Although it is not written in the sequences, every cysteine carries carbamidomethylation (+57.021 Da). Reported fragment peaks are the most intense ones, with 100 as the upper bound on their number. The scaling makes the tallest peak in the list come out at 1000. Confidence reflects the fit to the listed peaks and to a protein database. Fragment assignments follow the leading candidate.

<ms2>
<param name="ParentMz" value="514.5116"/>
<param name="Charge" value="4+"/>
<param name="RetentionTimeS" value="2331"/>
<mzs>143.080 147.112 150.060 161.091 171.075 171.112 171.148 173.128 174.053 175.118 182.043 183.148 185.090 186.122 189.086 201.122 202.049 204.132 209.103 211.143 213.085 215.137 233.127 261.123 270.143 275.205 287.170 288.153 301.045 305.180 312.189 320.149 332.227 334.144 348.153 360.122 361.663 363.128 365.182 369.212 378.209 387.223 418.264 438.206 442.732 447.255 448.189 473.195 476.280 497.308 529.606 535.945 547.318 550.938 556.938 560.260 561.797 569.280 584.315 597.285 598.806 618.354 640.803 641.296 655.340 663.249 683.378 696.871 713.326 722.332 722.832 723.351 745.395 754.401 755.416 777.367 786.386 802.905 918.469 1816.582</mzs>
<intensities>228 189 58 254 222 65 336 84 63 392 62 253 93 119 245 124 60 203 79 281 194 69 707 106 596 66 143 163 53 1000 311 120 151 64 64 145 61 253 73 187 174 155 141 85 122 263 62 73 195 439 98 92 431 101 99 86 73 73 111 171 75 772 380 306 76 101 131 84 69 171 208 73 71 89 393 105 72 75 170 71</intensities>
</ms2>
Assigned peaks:
y1 +K 147.11
y2 +K 275.21
y3 +G 332.23
y4 +N(+0.98) 447.26
y5 +H 584.32
y6 +V 683.38
y7 +A 754.40
y11^2 598.81
y12^2 +I 655.34
y14^2 +DM(+15.99) 786.39
y15^3 +P 556.94
b2 +ST 189.09
b3 +V 288.15
b4 +V 387.22
y8-17^2 442.73
y14-18^2 777.37
b2-18 171.08
b3-18 270.14
b4-18 369.21
a2 161.09
int(PDM(+15.99)) 360.12
int(HN(+0.98)GK) 438.21
Peptide candidates:
- STVVPDM(+15.99)IGHTFAVHN(+0.98)GKK, 98%
PTMs: oxidation on M7 and deamidation on N16 | Formula: C90H143N25O28S | Backbone bonds with an ion: 13 of 18 | Protein match: Small ribosomal subunit protein uS19 (rpsS, A0A0K2G9L0) | Protein's organism: Nitrospira moscoviensis | Neutral mass: 2054.017 Da

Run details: In terms of species, the sample is from Nitrospira moscoviensis. The sample: run type: fraction series; strain: M-1; genome: NZ_CP011801.1; material: cells; medium: NOB mineral salts medium with nitrite; setting: membrane bioreactor, steady state; extract: soluble protein fraction, high pH reversed-phase fractionated; fraction: high pH fraction 6. Digestion enzyme: trypsin. Instrument of acquisition: Q Exactive.